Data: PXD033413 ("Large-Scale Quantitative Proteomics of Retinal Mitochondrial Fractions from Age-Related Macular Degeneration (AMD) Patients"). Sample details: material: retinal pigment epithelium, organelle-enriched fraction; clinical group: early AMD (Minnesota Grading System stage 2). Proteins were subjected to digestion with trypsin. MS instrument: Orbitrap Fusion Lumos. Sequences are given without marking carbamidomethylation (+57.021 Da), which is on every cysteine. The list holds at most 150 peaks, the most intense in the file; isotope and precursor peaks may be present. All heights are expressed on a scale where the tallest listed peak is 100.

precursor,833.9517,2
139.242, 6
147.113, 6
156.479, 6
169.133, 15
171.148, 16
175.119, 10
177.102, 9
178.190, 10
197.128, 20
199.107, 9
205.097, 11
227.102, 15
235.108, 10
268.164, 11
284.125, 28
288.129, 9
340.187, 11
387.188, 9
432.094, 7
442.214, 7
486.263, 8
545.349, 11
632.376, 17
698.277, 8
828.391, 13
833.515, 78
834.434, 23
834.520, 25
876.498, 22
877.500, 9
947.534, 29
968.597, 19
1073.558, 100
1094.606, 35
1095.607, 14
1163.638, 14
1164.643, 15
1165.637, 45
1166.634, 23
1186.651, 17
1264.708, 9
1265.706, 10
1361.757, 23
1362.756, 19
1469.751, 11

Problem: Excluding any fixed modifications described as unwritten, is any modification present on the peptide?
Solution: No, none to report.

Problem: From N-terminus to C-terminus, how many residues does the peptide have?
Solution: 16 residues.

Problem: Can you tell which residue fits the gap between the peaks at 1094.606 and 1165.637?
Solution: The difference is 71.031, which corresponds to alanine (A), residue mass 71.037.

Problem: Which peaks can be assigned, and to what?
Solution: y1 +R (175.119), y6 (632.376), y8 +ML (876.498), y9 +A (947.534), y10 +F (1094.606), y11 +A (1165.637), y12 +V (1264.708), y13 +P (1361.757), b2 +GF (205.097), a2 (177.102), int PVA (268.164), y8 isotope (877.500), y10 isotope (1095.607), y11 isotope (1166.634), y12 isotope (1265.706), y13 isotope (1362.756)

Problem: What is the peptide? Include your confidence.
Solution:
* GFTPVAFAMLGVTTVR, probability 0.99

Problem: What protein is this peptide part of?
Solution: Rhomboid domain-containing protein 2 (RHBDD2, Q6NTF9), residues 134 to 149.

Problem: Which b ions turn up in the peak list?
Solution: b2.